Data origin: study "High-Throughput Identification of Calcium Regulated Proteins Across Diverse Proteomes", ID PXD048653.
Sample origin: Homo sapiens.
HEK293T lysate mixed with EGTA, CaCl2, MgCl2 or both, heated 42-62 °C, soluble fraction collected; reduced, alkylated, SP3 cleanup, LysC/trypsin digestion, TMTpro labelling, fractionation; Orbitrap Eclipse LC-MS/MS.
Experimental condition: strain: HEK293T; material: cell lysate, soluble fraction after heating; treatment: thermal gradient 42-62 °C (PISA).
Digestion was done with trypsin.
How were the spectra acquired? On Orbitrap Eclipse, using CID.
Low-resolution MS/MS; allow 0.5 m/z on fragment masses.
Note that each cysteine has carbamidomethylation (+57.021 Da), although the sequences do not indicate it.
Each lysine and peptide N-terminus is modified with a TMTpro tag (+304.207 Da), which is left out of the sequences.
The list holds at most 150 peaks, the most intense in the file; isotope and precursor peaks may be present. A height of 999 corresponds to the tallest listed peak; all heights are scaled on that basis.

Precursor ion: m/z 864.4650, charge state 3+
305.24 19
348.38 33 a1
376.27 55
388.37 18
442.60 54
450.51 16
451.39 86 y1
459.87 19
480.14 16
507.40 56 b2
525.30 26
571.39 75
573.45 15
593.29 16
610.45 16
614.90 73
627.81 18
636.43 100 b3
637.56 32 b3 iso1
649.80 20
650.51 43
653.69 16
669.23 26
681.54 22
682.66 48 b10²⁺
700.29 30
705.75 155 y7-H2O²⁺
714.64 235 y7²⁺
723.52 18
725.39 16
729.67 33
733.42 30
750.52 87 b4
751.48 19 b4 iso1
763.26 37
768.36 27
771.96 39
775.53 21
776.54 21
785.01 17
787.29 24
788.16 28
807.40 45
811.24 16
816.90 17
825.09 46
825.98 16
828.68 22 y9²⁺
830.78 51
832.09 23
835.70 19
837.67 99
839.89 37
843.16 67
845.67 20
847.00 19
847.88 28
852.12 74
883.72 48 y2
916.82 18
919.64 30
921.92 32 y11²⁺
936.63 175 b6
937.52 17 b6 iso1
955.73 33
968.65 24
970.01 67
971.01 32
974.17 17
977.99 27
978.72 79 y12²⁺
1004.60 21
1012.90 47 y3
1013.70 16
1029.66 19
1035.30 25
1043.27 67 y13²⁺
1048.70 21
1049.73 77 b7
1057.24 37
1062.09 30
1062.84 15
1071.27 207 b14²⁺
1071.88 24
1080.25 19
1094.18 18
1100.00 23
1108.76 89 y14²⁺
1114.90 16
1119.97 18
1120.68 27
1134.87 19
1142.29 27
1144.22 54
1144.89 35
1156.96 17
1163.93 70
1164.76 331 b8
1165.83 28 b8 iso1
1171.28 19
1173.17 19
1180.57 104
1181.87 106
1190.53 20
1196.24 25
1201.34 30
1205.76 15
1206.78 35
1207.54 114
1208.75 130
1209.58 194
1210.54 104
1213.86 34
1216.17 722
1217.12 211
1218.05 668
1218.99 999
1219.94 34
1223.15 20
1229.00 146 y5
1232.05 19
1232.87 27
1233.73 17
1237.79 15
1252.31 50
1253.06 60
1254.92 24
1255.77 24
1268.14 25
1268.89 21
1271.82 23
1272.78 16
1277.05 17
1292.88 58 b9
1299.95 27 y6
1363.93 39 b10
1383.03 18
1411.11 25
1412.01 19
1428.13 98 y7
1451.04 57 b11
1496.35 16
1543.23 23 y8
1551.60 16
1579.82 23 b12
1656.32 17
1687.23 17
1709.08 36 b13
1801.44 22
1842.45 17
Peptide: AMENGEIDQASEEKK
Confidence: confident, 99%
Modified residues: only the fixed ones
Formula: C91[13C]21H186N22[15N]6O38S
Theoretical neutral mass: 2590.3730 Da
Precursor mass error: +0.1 ppm
Backbone bonds with an ion: 13 of 14
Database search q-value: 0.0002
Protein's organism: Homo sapiens
Measured neutral mass: 2590.373 Da